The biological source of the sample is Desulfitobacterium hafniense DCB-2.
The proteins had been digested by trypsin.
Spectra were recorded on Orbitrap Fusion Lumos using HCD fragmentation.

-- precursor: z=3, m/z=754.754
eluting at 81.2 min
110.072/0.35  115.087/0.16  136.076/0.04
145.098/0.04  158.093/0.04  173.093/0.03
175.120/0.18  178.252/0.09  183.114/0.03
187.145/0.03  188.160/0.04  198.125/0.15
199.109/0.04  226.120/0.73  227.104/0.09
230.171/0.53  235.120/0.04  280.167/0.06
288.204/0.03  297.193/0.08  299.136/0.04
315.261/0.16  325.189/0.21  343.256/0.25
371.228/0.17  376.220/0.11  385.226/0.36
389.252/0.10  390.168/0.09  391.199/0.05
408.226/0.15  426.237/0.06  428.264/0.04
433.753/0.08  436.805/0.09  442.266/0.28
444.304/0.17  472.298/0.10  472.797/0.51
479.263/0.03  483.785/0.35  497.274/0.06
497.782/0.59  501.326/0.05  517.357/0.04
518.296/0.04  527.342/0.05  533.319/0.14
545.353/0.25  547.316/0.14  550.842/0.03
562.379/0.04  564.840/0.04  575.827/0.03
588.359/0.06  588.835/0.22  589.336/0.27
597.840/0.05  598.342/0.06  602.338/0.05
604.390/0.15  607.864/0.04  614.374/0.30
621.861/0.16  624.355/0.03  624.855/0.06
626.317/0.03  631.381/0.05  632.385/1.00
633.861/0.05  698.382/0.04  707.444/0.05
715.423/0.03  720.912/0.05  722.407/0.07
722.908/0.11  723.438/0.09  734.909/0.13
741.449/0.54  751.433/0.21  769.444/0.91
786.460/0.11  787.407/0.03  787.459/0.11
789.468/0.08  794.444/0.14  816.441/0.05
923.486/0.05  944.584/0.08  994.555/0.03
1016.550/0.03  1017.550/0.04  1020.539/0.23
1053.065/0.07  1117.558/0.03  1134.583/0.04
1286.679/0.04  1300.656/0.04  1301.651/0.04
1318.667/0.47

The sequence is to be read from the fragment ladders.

Taking the precursor at m/z 754.754 with its charge of 3+, we get a neutral mass of 2261.240 Da.

The y series is read from the C-terminus and starts from water plus a proton (19.018):
y1 175.120: +156.102 = R
y2 288.204: +113.084 = L/I
y3 389.252: +101.048 = T
y4 518.296: +129.044 = E
y5 631.381: +113.085 = L/I
y6 794.444: +163.063 = Y
y7 923.486: +129.042 = E
y8 1020.539: +97.053 = P
y9 1134.583: +114.044 = N
y11 1318.667: +184.084 = a gap (could be P + S, in either order)
Subtracting the last y ion from MH+: 943.58 = a stretch of undetermined residues

The b ions, taken from the N-terminus, build up from a proton (1.007):
b1 343.256: +342.249 = L/I with the terminal +229.16
b2 472.298: +129.042 = E
b4 944.584: +472.286 = a gap (could be D + K(+229.16), in either order)

Sequence with mass gaps: [TMT6plex]-LE<gap 472.286><gap 184.084>NPEYLETLR. Mass does not tell L from I, so L stands for either.

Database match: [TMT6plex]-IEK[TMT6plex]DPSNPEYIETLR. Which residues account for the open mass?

472.286: K[TMT6plex]D, 472.285 by calculation
184.084: PS, 184.085 by calculation
The whole peptide comes to 2261.231 Da, against 2261.240 measured.

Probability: 99%
Peak annotations:
136.076,Y immonium
158.093,y1-NH3
175.120,y1
230.171,intact tag
288.204,y2
299.136,int PSN
315.261,a1
343.256,b1
389.252,y3
390.168,int PEY
444.304,a2
472.298,b2
472.797,b4++
518.296,y4
564.840,b6++
602.338,int EK[TMT6plex]D
621.861,b7++
631.381,y5
734.909,b9++
794.444,y6
816.441,b10++
923.486,y7
944.584,b4
1020.539,y8
1117.558,y9-NH3
1134.583,y9
1300.656,y11-H2O
1301.651,y11-NH3
1318.667,y11